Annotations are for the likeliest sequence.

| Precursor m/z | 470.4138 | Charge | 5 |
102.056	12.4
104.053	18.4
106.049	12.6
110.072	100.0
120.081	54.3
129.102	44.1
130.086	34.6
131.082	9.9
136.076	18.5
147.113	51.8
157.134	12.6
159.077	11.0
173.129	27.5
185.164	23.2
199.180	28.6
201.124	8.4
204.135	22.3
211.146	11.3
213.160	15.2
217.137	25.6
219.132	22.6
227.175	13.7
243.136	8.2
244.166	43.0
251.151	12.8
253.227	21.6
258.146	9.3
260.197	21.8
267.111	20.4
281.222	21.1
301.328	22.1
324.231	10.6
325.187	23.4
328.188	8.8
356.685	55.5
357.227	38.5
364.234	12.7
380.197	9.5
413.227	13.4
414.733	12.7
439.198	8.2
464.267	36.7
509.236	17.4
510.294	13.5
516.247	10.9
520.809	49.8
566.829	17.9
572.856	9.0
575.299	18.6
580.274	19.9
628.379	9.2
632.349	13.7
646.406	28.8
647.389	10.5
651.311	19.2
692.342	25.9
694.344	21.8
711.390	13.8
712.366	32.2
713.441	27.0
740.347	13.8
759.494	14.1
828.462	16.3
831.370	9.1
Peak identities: 110.072 imm(H); 120.081 imm(F); 147.113 y1; 129.102 y1-H2O; 130.086 y1-NH3; 136.076 imm(Y); 104.053 imm(M); 102.056 imm(E); 159.077 b2; 131.082 a2
First choice: ASEHASDIHM(ox)VSFDYHQMVK
Conf.: very low
Other possibilities: ASEHASDIHMVSFDYHQM(ox)VK (very low)
Another precursor seems to contribute: HEIEAAIVRIMK, charge 3, m/z 470.60; its peaks: 267.111 b2; 509.236 b4; 580.274 b5; 646.406 y5; 651.311 b6; 759.494 y6

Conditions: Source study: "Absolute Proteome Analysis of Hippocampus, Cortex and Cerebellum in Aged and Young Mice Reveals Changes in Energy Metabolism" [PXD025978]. The sample comes from Mus musculus. Sample conditions: strain: C57BL/10J; extract: SDS lysate, MED FASP LysC and trypsin digest. Protease for the digest: trypsin. Acquisition details: instrument Q Exactive HF, fragmentation HCD.